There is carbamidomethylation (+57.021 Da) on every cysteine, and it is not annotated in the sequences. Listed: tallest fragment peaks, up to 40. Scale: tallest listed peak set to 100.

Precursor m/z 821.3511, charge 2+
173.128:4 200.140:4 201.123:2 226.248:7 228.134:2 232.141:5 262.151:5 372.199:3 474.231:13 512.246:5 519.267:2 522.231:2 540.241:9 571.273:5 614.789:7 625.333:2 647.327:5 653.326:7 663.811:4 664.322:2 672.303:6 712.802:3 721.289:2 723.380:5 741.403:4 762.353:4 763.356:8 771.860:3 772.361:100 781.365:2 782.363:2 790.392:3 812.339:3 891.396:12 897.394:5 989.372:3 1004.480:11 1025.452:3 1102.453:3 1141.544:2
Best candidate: SLDSHIEDQFAS[+79.9663]GR - firm, 99%
PTMs: phosphorylation on S12
Molecular formula: C65H101N20O28P
Error: +2.7 ppm
Order not shown by the fragments: S1-L2, D3-H5, F10-S12, G13-R14
Annotation: {"772.361": "p-H3PO4 2+", "891.396": "y8-H3PO4", "1004.480": "y9-H3PO4", "540.241": "b5", "653.326": "b6", "614.789": "y11-H3PO4 2+", "672.303": "y12-H3PO4 2+", "512.246": "a5", "571.273": "y10-H3PO4 2+", "647.327": "y6-H3PO4", "897.394": "b8", "232.141": "y2", "173.128": "a2", "762.353": "y7-H3PO4", "989.372": "y8", "372.199": "y4-H3PO4", "1025.452": "b9", "1102.453": "y9", "812.339": "p-H2O 2+", "782.363": "b7", "201.123": "b2", "522.231": "b5-H2O", "625.333": "a6", "1141.544": "y10-H3PO4", "721.289": "y12 2+", "519.267": "y5-H3PO4"}

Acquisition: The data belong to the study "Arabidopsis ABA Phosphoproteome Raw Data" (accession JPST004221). Sampled organism(s): Arabidopsis thaliana. Sample details: strain: Col-0; genotype: wild type; material: root; treatment: abscisic acid (ABA); dose: 50 µM; time: 0 min; extract: phosphopeptide enrichment (HAMMOC). Proteolytic enzyme: trypsin. MS2 spectra: HCD, acquired on Q Exactive.